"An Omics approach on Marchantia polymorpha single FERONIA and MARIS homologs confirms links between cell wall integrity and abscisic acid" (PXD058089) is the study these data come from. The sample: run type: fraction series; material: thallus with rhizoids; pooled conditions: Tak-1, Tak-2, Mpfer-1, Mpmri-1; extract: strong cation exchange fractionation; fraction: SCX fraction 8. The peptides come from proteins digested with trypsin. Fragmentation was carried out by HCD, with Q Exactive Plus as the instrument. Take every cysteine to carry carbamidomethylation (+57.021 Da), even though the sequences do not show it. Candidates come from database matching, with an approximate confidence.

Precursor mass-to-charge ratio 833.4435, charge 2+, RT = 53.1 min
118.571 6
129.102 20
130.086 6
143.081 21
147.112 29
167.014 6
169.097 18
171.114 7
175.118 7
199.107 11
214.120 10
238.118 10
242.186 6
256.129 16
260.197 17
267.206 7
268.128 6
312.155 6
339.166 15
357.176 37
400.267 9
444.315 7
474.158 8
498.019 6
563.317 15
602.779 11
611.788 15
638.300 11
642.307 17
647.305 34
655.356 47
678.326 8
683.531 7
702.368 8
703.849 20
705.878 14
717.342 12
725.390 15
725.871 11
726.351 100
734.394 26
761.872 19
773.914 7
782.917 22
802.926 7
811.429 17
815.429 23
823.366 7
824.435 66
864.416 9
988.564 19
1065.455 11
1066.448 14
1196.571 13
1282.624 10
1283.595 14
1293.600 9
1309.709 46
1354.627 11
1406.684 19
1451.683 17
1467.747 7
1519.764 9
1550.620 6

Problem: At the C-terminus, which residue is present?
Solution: K, that is, lysine.

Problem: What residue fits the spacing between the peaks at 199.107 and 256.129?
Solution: The gap is 57.022, which matches glycine (G), residue mass 57.021.

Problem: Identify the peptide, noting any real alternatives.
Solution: TPGTPSHGGLTSEALIK (secure)

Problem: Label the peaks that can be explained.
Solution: 147.112 -> y1+ +K; 260.197 -> y2+ +I; 444.315 -> y4+ +AL; 988.564 -> y10+; 563.317 -> y11++ +H; 1309.709 -> y13+ +PS; 655.356 -> y13++; 705.878 -> y14++ +T; 734.394 -> y15++ +G; 782.917 -> y16++ +P; 199.107 -> b2+ +TP; 256.129 -> b3+ +G; 357.176 -> b4+ +T; 678.326 -> b7+ +PSH; 611.788 -> b13++; 1293.600 -> b14+ +A; 647.305 -> b14++; 1406.684 -> b15+ +L; 703.849 -> b15++; 1519.764 -> b16+ +I; 129.102 -> y1-H2O+; 130.086 -> y1-NH3+; 242.186 -> y2-H2O+; 725.390 -> y15-H2O++; 725.871 -> y15-NH3++; 773.914 -> y16-H2O++; 238.118 -> b3-H2O+; 339.166 -> b4-H2O+; 602.779 -> b13-H2O++; 638.300 -> b14-H2O++; 171.114 -> a2+; 824.435 -> precursor-H2O++

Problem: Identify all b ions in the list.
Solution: b2, b3, b4, b7, b13, b14, b15 and b16.

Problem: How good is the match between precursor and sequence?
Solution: Error -0.5 ppm vs. calculated m/z 833.4440.

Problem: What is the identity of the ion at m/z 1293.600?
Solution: What appears at m/z 1293.600 is b14+, namely the first 14 residues (TPGTPSHGGLTSEA), charge 1+.

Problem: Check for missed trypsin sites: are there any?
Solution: None.